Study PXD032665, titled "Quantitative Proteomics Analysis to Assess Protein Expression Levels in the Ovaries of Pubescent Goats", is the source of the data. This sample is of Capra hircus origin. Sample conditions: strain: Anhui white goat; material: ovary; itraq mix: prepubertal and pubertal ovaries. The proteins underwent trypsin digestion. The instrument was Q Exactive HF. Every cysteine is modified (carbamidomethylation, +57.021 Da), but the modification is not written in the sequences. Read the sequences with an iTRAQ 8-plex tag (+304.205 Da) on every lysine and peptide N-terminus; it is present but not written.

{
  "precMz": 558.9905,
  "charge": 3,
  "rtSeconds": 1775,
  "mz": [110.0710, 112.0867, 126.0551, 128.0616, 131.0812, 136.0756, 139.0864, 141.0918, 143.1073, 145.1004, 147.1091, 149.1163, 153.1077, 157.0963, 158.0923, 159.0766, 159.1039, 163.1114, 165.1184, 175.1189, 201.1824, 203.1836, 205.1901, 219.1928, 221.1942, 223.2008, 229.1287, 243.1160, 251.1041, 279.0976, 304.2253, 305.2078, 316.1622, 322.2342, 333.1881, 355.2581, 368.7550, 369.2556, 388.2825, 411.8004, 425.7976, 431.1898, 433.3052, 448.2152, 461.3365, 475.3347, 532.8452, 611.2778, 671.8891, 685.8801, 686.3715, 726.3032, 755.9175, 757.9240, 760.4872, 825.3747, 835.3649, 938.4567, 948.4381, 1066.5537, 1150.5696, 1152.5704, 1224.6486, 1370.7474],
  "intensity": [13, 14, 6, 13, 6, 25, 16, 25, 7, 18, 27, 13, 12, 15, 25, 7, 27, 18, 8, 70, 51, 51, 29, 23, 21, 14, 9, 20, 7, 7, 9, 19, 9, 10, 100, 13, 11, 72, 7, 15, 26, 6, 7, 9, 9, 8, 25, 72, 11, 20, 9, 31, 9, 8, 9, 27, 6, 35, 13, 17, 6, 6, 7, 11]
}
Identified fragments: {"175.1189": "y_1 +R", "333.1881": "y_3 +SA", "448.2152": "y_4 +D", "611.2778": "y_5 +Y", "726.3032": "y_6 +D", "825.3747": "y_7 +V", "938.4567": "y_8 +L", "369.2556": "b_1^2 +K", "425.7976": "b_2^2 +L", "475.3347": "b_3^2 +V", "532.8452": "b_4^2 +D", "671.8891": "b_6^2 +YD", "158.0923": "y_1-NH3", "229.1287": "y_2-NH3", "316.1622": "y_3-NH3", "431.1898": "y_4-NH3", "131.0812": "int(SA-CO)", "159.0766": "int(SA)", "251.1041": "int(DY-CO)", "279.0976": "int(DY)", "112.0867": "imm(R-NH3)", "136.0756": "imm(Y)"}
Sequence: KLVDYDSAR
Confidence: confident, 99%
Alternatives: none found
Formula: C60[13C]14H123N19[15N]2O22
Calculated monoisotopic mass: 1673.9562 Da
Precursor error: -3.9 ppm
Share of listed intensity explained: 48%
Cleavages seen: 7 of 8
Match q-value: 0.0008
Neutral mass: 1673.950 Da
Residues whose order the peaks leave open: S7-A8